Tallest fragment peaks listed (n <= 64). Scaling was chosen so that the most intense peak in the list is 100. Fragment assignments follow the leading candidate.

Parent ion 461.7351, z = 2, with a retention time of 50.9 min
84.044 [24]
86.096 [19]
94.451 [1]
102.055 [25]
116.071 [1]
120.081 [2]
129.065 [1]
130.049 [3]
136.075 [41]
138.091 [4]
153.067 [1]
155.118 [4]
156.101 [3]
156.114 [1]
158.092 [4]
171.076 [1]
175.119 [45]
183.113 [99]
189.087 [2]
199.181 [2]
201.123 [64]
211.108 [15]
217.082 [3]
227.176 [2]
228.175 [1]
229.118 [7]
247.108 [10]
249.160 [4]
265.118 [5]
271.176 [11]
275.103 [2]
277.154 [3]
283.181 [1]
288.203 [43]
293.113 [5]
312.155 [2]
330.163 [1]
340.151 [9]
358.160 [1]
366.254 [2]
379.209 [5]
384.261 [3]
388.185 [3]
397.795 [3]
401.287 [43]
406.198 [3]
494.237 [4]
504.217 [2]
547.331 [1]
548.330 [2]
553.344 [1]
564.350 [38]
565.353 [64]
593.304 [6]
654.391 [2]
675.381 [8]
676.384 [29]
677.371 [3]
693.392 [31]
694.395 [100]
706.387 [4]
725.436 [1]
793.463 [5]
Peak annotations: 175.119 [y1+ +R] | 379.209 [y3+ +GF] | 494.237 [y4+ +D] | 593.304 [y5+ +V] | 706.387 [y6+ +I] | 217.082 [b2+ +TD] | 330.163 [b3+ +I] | 158.092 [y1-NH3+] | 312.155 [b3-H2O+] | 189.087 [a2+] | 86.096 [imm(L/I)] | 120.081 [imm(F)]
Peptide call: TDIVDGFR [90%]
Calculated mass: 921.4556 Da; Error: +0.1 ppm; From protein: Amine oxidase domain-containing protein (KIW84_015059, A0A9D5BPR0)
Probable second peptide in the scan: EVEYLLR/2 at m/z 461.26, with 229.118 [b2+] | 288.203 [y2+] | 358.160 [b3+] | 401.287 [y3+] | 564.350 [y4+] | 693.392 [y5+]

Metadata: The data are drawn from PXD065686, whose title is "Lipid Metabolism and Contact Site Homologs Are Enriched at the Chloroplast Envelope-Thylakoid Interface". The sample was prepared from Lathyrus oleraceus. Sample conditions: material: chloroplast membrane fraction; extract: sucrose gradient membrane fraction, in-gel tryptic digest. The proteins had been digested by trypsin. The instrument was Orbitrap Eclipse.